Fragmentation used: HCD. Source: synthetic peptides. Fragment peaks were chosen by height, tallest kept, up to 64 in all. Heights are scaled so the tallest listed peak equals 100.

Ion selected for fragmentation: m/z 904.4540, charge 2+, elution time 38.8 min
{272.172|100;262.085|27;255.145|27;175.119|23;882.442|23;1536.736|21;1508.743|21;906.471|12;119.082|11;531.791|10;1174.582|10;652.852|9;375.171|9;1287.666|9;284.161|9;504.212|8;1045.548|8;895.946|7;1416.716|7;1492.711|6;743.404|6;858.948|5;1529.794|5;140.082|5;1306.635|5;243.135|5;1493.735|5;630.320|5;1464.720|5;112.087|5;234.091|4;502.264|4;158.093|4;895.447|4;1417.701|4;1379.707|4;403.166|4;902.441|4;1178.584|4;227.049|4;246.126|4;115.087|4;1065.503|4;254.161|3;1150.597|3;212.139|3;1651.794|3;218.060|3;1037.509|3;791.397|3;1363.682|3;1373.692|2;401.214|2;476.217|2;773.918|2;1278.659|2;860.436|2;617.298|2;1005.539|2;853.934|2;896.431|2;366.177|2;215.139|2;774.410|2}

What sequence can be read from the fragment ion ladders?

For precursor m/z 904.4540 and charge 2+: neutral mass 1806.893 Da.

y series, C-terminal residue first, counted from water plus a proton (19.018):
y1 175.119: +156.101 = R
y2 272.172: +97.053 = P
y3 401.214: +129.042 = E
y4 502.264: +101.050 = T
y5 630.320: +128.056 = Q
y6 743.404: +113.084 = L/I
y7 906.471: +163.067 = Y
Whole peptide (MH+) minus the last y ion: 901.43 = an unresolved gap

Series: b; read from: N-terminus; start: a proton (1.007):
b2 262.085: +261.078 = perhaps C(+57.02) + T, or M(+15.99) + N (order unknown)
b3 375.171: +113.086 = L/I
b4 504.212: +129.041 = E
b5 617.298: +113.086 = L/I
b7 902.441: +285.143 = perhaps E + R, or V + W (order unknown)
b8 1065.503: +163.062 = Y
b9 1178.584: +113.081 = L/I
b10 1306.635: +128.051 = Q
b12 1536.736: +230.101 = perhaps E + T, or M + V (order unknown)
Last b ion to MH+ minus water: 253.15 = perhaps P + R (order unknown)

That gives [261.078 Da]LEL[285.143 Da]YLQTEPR; these steps do not settle the rest. Any L could be I.

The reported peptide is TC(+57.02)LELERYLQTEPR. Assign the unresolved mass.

TC(+57.02) accounts for the 261.078 gap (calc. 261.078).
ER accounts for the 285.143 gap (calc. 285.144).
The peptide's calculated mass is 1806.893 Da.

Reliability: 0.99
What each peak is: imm R-NH3 112.087, y1-NH3 158.093, y1 175.119, internal LE-CO 215.139, a2 234.091, internal LE 243.135, y2-H2O 254.161, y2-NH3 255.145, b2 262.085, y2 272.172, b3 375.171, y3 401.214, internal C(+57.02)LE 403.166, a4 476.217, y4 502.264, b4 504.212, y8²⁺ 531.791, b5 617.298, y5 630.320, y10²⁺ 652.852, y6 743.404, y12²⁺ 773.918, y13²⁺ 853.934, prec-H2O²⁺ 895.447, prec-NH3²⁺ 895.946, b7 902.441, y7 906.471, a8 1037.509, y8-NH3 1045.548, b8 1065.503, a9 1150.597, y9-NH3 1174.582, b9 1178.584, a10 1278.659, y10-NH3 1287.666, b10 1306.635, y11-NH3 1416.716, a12 1508.743, y12-NH3 1529.794, b12 1536.736